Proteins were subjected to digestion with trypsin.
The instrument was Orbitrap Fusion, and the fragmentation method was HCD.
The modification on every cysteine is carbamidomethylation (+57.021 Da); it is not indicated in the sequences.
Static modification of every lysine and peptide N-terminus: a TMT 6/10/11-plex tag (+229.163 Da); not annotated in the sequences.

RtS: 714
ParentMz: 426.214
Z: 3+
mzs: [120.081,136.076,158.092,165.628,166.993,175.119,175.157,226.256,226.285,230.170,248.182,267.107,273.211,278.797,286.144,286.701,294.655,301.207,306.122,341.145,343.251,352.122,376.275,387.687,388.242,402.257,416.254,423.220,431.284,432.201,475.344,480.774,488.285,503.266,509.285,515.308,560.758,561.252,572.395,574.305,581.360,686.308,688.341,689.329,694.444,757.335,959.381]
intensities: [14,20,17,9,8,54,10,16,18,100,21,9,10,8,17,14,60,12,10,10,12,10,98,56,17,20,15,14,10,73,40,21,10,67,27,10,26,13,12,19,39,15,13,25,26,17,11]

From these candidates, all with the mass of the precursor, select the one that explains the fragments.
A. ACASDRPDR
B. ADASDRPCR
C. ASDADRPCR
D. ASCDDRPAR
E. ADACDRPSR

Answer: C
Ion matches (b and y): 2 for A, 7 for B, 10 for C, 3 for D and 3 for E.

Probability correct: 0.99
Fragment matches:
m/z 175.119: y1
m/z 432.201: y3
m/z 294.655: y4²⁺
m/z 387.687: y6²⁺
m/z 301.207: b1
m/z 388.242: b2
m/z 503.266: b3
m/z 574.305: b4
m/z 689.329: b5
m/z 423.220: b6²⁺
m/z 158.092: y1-NH3
m/z 286.144: y4-NH3²⁺
m/z 686.308: y5-NH3
m/z 757.335: y6-NH3
m/z 273.211: a1
m/z 230.170: cleaved tag